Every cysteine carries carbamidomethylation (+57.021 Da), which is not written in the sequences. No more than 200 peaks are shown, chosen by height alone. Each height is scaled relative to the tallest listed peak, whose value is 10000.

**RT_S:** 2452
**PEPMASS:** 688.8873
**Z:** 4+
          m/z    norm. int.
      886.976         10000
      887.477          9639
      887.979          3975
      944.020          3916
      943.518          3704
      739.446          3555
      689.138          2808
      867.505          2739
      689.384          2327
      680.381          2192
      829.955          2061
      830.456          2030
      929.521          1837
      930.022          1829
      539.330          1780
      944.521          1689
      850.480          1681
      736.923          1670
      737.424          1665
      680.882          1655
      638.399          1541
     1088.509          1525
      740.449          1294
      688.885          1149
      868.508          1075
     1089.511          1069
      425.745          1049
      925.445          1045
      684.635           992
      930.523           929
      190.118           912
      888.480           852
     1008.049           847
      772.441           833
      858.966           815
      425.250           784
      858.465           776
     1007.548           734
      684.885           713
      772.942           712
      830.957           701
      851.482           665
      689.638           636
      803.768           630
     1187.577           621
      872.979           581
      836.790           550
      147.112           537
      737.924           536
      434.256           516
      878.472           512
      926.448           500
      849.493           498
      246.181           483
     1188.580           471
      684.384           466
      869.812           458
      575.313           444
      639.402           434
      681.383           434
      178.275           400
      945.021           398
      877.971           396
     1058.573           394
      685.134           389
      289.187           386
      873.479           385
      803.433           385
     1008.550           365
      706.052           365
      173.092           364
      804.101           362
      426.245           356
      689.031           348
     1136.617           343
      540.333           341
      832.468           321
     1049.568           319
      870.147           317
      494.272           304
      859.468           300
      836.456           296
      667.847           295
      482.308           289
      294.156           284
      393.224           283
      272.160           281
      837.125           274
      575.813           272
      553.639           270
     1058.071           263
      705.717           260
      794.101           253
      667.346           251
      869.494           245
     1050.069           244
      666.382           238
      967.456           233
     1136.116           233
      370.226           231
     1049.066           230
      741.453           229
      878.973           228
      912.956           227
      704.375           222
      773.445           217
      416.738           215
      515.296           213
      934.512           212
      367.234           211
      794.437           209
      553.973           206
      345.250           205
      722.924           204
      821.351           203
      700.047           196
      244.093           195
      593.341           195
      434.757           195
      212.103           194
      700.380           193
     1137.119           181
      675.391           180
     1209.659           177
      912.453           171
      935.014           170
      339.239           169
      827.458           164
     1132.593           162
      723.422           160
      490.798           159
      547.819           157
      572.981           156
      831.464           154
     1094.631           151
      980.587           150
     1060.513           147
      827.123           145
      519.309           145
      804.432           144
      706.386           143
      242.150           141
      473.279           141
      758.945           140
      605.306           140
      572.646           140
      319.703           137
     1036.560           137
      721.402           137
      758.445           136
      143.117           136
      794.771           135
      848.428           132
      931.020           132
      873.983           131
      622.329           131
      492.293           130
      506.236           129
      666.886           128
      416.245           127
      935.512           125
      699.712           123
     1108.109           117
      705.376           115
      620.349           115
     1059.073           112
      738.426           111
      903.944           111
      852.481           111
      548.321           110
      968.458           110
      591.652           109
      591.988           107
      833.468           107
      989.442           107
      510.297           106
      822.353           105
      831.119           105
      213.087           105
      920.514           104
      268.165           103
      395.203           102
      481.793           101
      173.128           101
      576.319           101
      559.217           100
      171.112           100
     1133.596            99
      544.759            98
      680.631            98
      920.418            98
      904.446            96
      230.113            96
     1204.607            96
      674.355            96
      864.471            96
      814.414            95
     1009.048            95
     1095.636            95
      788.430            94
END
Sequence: VAEYARRFGVPIIADGGIQTVGHVVK [99%]
Modifications: none; Monoisotopic mass: 2751.5184 Da; Matched intensity: 80%; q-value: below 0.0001; Protein match: Inosine-5'-monophosphate dehydrogenase 1 (IMPDH1, P20839); Residues: 350-375; Taxon: Homo sapiens; Order not shown by the fragments: V1-A2, E3-V10, P11-I12
Fragment ions:
143.117 → a2
147.112 → y1
171.112 → b2
173.128 → y3²⁺
212.103 → internal QT-H2O
230.113 → internal QT
242.150 → internal IQ
244.093 → internal ADG
246.181 → y2
272.160 → a3
294.156 → internal VGH
319.703 → y6²⁺
345.250 → y3
367.234 → internal GVPI
370.226 → y7²⁺
393.224 → internal VGHV
395.203 → internal TVGH
425.250 → y8-H2O²⁺
425.745 → y8-NH3²⁺
426.245 → y8-NH3²⁺ M+1
434.256 → y8²⁺
434.757 → y8²⁺ M+1
481.793 → y9-H2O²⁺
482.308 → y4
490.798 → y9²⁺
515.296 → b14³⁺
519.309 → y10²⁺
539.330 → y5
540.333 → y5 M+1
547.819 → y11²⁺
548.321 → y11²⁺ M+1
553.639 → b15³⁺
553.973 → b15³⁺ M+1
572.646 → b16³⁺
572.981 → b16³⁺ M+1
575.313 → b10²⁺
575.813 → b10²⁺ M+1
576.319 → b10²⁺ M+2
591.652 → b17³⁺
591.988 → b17³⁺ M+1
638.399 → y6
639.402 → y6 M+1
680.381 → b12²⁺
680.882 → b12²⁺ M+1
681.383 → b12²⁺ M+2
684.384 → precursor-H2O⁴⁺
684.635 → precursor-NH3⁴⁺
684.885 → precursor-NH3⁴⁺ M+1
685.134 → precursor-NH3⁴⁺ M+2
688.885 → precursor⁴⁺
689.138 → precursor⁴⁺ M+1
689.384 → precursor⁴⁺ M+2
689.638 → precursor⁴⁺ M+3
705.717 → b20³⁺
706.052 → b20³⁺ M+1
706.386 → b20³⁺ M+2
736.923 → b13²⁺
737.424 → b13²⁺ M+1
737.924 → b13²⁺ M+2
738.426 → b13²⁺ M+3
739.446 → y7
740.449 → y7 M+1
741.453 → y7 M+2
772.441 → b14²⁺
772.942 → b14²⁺ M+1
773.445 → b14²⁺ M+2
803.433 → b23³⁺
803.768 → b23³⁺ M+1
804.101 → b23³⁺ M+2
804.432 → b23³⁺ M+3
829.955 → b15²⁺
830.456 → b15²⁺ M+1
830.957 → b15²⁺ M+2
831.464 → b15²⁺ M+3
836.456 → b24³⁺
836.790 → b24³⁺ M+1
837.125 → b24³⁺ M+2
849.493 → y8-H2O
850.480 → y8-NH3
851.482 → y8-NH3 M+1
852.481 → y8-NH3 M+2
858.465 → b16²⁺
858.966 → b16²⁺ M+1
859.468 → b16²⁺ M+2
867.505 → y8
868.508 → y8 M+1
877.971 → b17-H2O²⁺
878.472 → b17-H2O²⁺ M+1
878.973 → b17-H2O²⁺ M+2
886.976 → b17²⁺
887.477 → b17²⁺ M+1
887.979 → b17²⁺ M+2
888.480 → b17²⁺ M+3
934.512 → b18-H2O²⁺
935.014 → b18-H2O²⁺ M+1
935.512 → b18-H2O²⁺ M+2
943.518 → b18²⁺
944.020 → b18²⁺ M+1
944.521 → b18²⁺ M+2
945.021 → b18²⁺ M+3
980.587 → y9
1007.548 → b19²⁺
1008.049 → b19²⁺ M+1
1008.550 → b19²⁺ M+2
1009.048 → b19²⁺ M+3
1049.066 → b20-H2O²⁺
1049.568 → b20-H2O²⁺ M+1
1050.069 → b20-H2O²⁺ M+2
1058.071 → b20²⁺
1058.573 → b20²⁺ M+1
1059.073 → b20²⁺ M+2
1094.631 → y11
1095.636 → y11 M+1
1132.593 → b10-NH3
1133.596 → b10-NH3 M+1
1136.116 → b22²⁺
1136.617 → b22²⁺ M+1
1137.119 → b22²⁺ M+2
1209.659 → y12

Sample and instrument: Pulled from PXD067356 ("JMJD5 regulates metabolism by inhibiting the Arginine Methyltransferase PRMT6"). Species listed for the study: Homo sapiens and Mus musculus. Experimental condition: genotype: JMJD5 wild type. The enzyme used for digestion was trypsin. MS2 spectra: HCD, acquired on Orbitrap Fusion Lumos.